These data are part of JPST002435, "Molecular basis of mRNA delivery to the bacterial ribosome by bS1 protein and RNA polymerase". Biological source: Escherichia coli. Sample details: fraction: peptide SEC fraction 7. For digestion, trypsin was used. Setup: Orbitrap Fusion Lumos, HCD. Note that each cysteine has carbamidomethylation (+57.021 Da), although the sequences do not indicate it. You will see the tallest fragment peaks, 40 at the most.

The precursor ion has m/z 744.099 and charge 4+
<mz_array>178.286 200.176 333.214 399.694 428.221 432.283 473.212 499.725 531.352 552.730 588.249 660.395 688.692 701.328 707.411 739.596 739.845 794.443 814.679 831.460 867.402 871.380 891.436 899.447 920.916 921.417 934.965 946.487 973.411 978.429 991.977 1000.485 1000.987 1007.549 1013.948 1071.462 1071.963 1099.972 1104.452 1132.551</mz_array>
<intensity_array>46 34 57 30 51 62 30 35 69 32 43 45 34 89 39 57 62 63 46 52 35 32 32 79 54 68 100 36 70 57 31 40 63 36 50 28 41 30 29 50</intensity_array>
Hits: {"TIHSFDPCM[Oxidation]ACAVHVVDADGNEVVSVK": "90%"}
Molecular formula: C125H197N35O43S3
Theoretical neutral mass: 2972.3467 Da
Intensity explained: 46%
Bonds covered: 11 of 26
From protein: Hydrogenase-2 large chain (hybC, P0ACE1)
Residues: 539-565
Organism: Escherichia coli
Peaks accounted for: 333.214 -> y3; 432.283 -> y4; 531.352 -> y5; 660.395 -> y6; 831.460 -> y8; 946.487 -> y9; 1132.551 -> y11; 899.447 -> y17 2+; 934.965 -> y18 2+; 701.328 -> b6; 399.694 -> b7 2+; 921.417 -> b16 2+; 1071.963 -> b19 2+; 739.596 -> parent-H2O 4+; 739.845 -> parent-NH3 4+